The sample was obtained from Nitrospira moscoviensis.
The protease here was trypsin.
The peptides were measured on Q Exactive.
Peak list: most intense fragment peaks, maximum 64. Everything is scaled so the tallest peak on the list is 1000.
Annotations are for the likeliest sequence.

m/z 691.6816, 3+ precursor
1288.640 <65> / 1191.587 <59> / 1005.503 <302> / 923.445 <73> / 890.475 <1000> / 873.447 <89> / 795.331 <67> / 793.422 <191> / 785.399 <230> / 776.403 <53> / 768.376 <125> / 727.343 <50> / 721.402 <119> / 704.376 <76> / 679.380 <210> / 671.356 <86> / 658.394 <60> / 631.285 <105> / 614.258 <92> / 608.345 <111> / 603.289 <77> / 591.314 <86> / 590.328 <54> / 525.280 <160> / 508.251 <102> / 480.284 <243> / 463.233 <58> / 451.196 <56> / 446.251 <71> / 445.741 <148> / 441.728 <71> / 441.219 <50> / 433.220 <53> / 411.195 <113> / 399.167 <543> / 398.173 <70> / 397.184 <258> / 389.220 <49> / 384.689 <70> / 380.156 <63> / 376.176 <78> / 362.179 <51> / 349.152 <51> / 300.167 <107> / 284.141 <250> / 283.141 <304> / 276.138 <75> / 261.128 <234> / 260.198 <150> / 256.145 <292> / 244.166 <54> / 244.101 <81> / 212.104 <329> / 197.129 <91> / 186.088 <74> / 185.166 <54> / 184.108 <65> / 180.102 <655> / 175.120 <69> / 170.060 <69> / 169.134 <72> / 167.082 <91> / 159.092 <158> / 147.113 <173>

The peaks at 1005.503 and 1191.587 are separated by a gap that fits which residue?
The separation is 186.084, consistent with tryptophan (W) at residue mass 186.079.

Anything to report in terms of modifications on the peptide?
Yes, the peptide carries oxidation on M2.

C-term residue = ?
K (lysine).

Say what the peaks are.
147.113 (y1), 260.198 (y2), 480.284 (y4), 608.345 (y5), 679.380 (y6), 793.422 (y7), 890.475 (y8), 445.741 (y8++), 1005.503 (y9), 1191.587 (y10), 1288.640 (y11), 261.128 (b2), 389.220 (b3), 671.356 (b6), 785.399 (b7), 441.728 (b8++), 591.314 (y5-NH3), 776.403 (y7-NH3), 873.447 (y8-NH3), 197.129 (b2-CH4SO), 721.402 (b7-CH4SO), 768.376 (b7-NH3), 384.689 (b7-NH3++), 433.220 (b8-NH3++), 184.108 (internal-PN-CO), 186.088 (internal-NA), 212.104 (internal-PN), 256.145 (internal-PW-CO), 276.138 (internal-M[Oxidation]K), 283.141 (internal-PNA), 284.141 (internal-PW), 349.152 (internal-QGY), 397.184 (internal-PNAN), 399.167 (internal-PWD), 631.285 (internal-PNAQGY), 159.092 (W immonium)

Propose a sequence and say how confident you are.
LM[Oxidation]KPNANPWDPNAQGYLK [near certain]

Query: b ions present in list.
b2, b3, b6, b7 and b8.

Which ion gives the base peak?
The peak at m/z 890.475 is the ion y8, which here means the last 8 residues (PNAQGYLK), charge 1+.